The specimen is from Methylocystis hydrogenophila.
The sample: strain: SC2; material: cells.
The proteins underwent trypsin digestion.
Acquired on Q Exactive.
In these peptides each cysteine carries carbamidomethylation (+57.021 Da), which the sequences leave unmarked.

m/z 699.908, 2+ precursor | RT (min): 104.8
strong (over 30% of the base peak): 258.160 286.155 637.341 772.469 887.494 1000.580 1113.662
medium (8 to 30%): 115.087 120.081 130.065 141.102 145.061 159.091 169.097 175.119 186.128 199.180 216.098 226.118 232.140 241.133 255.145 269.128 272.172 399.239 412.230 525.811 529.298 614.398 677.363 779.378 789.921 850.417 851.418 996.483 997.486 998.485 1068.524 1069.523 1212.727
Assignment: WVLIDASGLIVGR [0.99]
Modified residues: none; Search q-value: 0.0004; From protein: Large ribosomal subunit protein uL13 (rplM, A0A3G8M262); Neutral mass: 1397.801 Da
Interpreted peaks:
ion	m/z
int(SG)	145.061
immonium W	159.091
y1	175.119
int(ASG)	216.098
y2	232.140
a2	258.160
b2	286.155
b3	399.239
y6	614.398
y8	772.469
y9	887.494
y10	1000.580
y11	1113.662
y12	1212.727